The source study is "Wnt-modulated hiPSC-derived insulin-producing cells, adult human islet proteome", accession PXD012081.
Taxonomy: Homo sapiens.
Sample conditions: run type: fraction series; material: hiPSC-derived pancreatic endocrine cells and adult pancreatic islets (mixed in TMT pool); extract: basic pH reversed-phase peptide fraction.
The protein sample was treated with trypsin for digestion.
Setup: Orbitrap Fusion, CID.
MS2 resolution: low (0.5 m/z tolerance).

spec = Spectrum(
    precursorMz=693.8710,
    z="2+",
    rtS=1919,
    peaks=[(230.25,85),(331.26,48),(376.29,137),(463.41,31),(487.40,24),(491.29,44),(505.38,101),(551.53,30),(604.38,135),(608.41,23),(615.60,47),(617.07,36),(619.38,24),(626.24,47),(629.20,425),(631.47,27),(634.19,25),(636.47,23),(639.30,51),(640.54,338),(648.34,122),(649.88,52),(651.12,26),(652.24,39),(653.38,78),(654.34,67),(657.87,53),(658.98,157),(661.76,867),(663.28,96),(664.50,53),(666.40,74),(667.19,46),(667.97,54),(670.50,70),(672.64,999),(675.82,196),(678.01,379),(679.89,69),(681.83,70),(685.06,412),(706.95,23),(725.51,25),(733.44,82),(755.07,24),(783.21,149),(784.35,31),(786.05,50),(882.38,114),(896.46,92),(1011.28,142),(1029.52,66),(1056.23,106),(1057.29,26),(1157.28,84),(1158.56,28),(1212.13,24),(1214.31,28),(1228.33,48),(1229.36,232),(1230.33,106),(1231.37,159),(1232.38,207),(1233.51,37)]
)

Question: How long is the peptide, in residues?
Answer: 7 residues.

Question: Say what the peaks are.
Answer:
* 376.29 = y1 +K(tmt)
* 505.38 = y2 +E
* 604.38 = y3 +V
* 733.44 = y4 +E
* 896.46 = y5 +Y
* 331.26 = b1 +(tmt)-T
* 491.29 = b2 +C(cam)
* 783.21 = b4 +YE
* 882.38 = b5 +V
* 626.24 = a3
* 685.06 = prec-H2O^2
* 784.35 = b4 M+1

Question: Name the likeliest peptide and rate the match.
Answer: (tmt)-TC(cam)YEVEK(tmt) [99%]

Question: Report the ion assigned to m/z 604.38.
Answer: At m/z 604.38 the ion is y3, which denotes the last 3 residues (VEK), charge 1+.